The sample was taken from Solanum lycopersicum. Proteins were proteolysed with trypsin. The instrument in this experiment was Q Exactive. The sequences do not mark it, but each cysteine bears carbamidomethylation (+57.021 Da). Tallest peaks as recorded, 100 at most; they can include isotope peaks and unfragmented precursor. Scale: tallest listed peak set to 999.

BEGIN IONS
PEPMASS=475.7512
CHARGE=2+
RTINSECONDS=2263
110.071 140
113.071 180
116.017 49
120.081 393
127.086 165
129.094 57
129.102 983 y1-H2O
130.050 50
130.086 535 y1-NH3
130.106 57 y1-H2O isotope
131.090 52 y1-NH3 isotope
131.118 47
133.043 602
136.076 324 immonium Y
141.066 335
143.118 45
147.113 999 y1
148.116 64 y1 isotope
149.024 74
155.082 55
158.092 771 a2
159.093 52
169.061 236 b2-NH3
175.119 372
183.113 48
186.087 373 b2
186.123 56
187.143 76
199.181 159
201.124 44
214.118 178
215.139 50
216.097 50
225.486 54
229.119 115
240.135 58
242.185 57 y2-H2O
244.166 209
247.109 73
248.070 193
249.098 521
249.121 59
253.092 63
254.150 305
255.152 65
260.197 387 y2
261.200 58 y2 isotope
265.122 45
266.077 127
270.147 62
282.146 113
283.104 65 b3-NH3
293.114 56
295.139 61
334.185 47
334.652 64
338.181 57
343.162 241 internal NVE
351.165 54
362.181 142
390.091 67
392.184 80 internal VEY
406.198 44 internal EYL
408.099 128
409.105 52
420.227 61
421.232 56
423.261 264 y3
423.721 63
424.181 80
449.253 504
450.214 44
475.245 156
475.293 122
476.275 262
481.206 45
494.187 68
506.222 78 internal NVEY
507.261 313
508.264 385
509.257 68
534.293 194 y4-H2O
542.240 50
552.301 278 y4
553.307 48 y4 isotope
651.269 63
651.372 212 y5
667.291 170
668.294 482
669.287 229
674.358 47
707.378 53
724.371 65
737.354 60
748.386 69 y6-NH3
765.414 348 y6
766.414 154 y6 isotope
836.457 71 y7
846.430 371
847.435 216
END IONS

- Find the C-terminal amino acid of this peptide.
  Lysine [K].

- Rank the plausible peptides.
  NANVEYLK, probability 99%

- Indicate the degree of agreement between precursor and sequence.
  Calculated m/z 475.7507 implies an error of +1.0 ppm.

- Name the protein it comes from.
  Indole-3-acetic acid-amido synthetase GH3.6 (GH3-15, A0A3Q7J1F6), residues 44 to 51.

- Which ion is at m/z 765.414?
  m/z 765.414 is identified as y6, representing the last 6 residues (NVEYLK), charge 1+.